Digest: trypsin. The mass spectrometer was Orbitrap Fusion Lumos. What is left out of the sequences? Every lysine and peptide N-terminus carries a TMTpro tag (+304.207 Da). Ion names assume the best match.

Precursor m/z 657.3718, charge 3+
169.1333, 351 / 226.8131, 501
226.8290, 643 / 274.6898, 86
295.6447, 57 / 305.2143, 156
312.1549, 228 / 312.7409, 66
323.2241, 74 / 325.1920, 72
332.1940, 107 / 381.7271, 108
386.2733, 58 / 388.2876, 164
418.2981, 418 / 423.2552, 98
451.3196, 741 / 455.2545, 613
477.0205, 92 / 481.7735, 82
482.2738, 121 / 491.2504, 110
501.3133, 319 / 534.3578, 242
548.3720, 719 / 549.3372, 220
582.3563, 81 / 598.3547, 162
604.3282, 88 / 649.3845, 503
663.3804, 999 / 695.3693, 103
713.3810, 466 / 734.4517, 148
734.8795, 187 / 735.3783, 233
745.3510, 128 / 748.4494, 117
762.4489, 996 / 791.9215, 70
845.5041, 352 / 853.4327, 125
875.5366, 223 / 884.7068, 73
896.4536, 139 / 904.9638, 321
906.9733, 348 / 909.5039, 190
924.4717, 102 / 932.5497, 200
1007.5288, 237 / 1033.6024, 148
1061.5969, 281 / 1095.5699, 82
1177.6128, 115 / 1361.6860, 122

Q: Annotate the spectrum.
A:
  451.3196 y1
  598.3547 y2
  713.3810 y3
  909.5039 y5
  455.2545 y5++
  1095.5699 y7
  418.2981 b1
  549.3372 b2
  663.3804 b3
  762.4489 b4
  875.5366 b5
  932.5497 b6
  1061.5969 b7
  534.3578 y2-CH4SO
  649.3845 y3-CH4SO
  695.3693 y3-H2O
  748.4494 y4-CH4SO
  845.5041 y5-CH4SO
  423.2552 y5-CH4SO++
  734.4517 a4
  1033.6024 a7
  312.1549 PVD internal
  305.2143 cleaved tag

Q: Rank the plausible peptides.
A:
  IMNVLGEPVDM(+15.99)K - 99%